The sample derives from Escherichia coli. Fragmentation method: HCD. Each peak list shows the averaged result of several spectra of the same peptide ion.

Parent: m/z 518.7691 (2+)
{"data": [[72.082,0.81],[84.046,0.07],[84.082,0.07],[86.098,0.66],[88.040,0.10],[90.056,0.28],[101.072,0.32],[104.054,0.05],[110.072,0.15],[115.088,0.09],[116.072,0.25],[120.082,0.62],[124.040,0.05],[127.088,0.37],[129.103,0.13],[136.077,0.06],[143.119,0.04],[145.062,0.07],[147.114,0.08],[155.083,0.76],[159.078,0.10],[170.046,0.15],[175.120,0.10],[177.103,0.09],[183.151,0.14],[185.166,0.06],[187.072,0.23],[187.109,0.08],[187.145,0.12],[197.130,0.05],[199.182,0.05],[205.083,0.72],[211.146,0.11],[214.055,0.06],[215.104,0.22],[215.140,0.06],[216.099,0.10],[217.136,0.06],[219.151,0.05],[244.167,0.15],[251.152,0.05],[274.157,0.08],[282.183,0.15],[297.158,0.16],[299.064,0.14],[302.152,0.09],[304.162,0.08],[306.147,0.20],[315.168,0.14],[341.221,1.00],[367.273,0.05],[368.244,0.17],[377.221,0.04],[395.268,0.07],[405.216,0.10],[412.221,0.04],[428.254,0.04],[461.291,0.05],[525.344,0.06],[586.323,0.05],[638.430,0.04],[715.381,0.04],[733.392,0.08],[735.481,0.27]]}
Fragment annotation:
ion	m/z
immonium V	72.082
immonium Q-NH3	84.046
immonium L/I	86.098
immonium D	88.040
y1	90.056
immonium Q	101.072
immonium F	120.082
y2-H2O	187.072
b2	187.109
y2	205.083
b3-H2O	297.158
int GFV	304.162
int TGF	306.147
b3	315.168
int TGFV	405.216
b4	428.254
b6	586.323
b7-H2O	715.381
b7	733.392
Top hit: VSQITGFVDA (prob. 0.99)
PTMs: none
Calculated mass: 1035.5237 Da
Matched intensity: 44%
Bond coverage: 7 of 9
Source protein: L-threonine dehydratase catabolic TdcB (tdcB, P0AGF6)
Location: 320-329
Taxon: Escherichia coli
Order taken from the database: V1-S2, T5-G6